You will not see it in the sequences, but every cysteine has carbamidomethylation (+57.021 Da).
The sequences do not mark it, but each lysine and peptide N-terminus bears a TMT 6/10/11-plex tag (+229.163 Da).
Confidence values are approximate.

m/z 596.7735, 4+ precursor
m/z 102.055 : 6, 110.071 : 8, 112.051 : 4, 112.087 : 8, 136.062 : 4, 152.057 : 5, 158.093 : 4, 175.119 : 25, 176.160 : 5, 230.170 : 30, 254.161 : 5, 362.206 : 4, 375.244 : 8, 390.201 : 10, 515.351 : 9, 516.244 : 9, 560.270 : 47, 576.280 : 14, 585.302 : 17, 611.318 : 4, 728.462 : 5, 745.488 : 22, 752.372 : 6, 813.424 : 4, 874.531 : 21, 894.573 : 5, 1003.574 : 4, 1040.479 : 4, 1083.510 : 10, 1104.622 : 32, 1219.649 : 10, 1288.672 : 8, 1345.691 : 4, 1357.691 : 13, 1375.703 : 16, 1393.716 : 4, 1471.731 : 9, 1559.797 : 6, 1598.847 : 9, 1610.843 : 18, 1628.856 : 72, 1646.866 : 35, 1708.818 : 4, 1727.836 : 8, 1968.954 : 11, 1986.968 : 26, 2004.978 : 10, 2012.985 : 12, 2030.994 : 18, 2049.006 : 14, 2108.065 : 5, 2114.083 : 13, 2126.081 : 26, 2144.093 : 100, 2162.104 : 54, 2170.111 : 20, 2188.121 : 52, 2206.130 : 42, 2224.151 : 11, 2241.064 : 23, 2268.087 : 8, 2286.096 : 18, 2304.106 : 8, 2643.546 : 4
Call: CTS(+79.97)PRSS(+79.97)DTEENVKR [likely, 80%]; alternatively CTS(+79.97)PRS(+79.97)SDTEENVKR [unlikely, 15%]
Species: Homo sapiens
Peak assignments for the leading candidate:
- 102.055: imm E
- 112.087: imm R-NH3
- 158.093: y1-NH3
- 175.119: y1
- 230.170: intact tag
- 362.206: a1
- 390.201: b1
- 515.351: y2-NH3
- 560.270: b3-H3PO4
- 576.280: y12 3+
- 728.462: y4-NH3
- 745.488: y4
- 813.424: b5-H3PO4
- 874.531: y5
- 1003.574: y6
- 1104.622: y7
- 1219.649: y8
- 1288.672: y9-H3PO4
- 1375.703: y10-H3PO4
- 1628.856: y12-H3PO4
- 1708.818: y12-H2O

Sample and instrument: organism=Homo sapiens. Experimental condition: strain: SPC2 induced pluripotent stem cell line; material: iPSC-derived alveolar epithelial type 2 cells; time: day 113 of differentiation; medium: CK+DCI medium, 3D Matrigel alveolospheres. Cleavage enzyme: trypsin. The instrument used was Q Exactive HF-X. Multiply charged fragments may be listed at their singly charged m/z, since the data were charge-deconvoluted.